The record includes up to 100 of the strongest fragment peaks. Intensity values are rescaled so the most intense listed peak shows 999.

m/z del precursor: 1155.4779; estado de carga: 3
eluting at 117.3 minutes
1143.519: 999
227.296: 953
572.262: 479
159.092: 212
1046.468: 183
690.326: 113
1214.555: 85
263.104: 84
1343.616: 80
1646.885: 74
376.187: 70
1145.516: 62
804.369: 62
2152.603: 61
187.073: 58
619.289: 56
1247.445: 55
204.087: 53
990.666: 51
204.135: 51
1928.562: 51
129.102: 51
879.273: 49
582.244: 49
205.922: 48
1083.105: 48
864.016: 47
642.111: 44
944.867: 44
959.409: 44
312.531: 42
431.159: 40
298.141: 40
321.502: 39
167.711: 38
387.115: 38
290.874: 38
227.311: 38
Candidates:
- DFIGWANPEAADDSMWEDAEAPPEEEETQGK (strong, 90%)
Modified residues: none
Formula: C149H210N36O58S
Intensity explained: 57%
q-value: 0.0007
Measured neutral mass: 3463.412 Da
Fragment annotation: y10+ 1143.519 | y10++ 572.262 | W immonium 159.092 | y9+ 1046.468 | b6+ 690.326 | y11+ 1214.555 | b2+ 263.104 | b3+ 376.187 | b7+ 804.369 | internal AD 187.073 | b5+ 619.289 | y2+ 204.135 | y1-H2O+ 129.102 | internal PPEEE 582.244 | internal WED 431.159 | internal PEA 298.141

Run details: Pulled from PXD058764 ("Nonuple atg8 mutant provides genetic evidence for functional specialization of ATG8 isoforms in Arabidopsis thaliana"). The sample was taken from Arabidopsis thaliana. The sample: strain: Col-0; material: seedlings, 7-day-old; extract: streptavidin pull-down of biotinylated proteins, on-bead trypsin digest. The enzyme used for digestion was trypsin. Mass spectrometer: Orbitrap Exploris 480. Fragmentation method: HCD.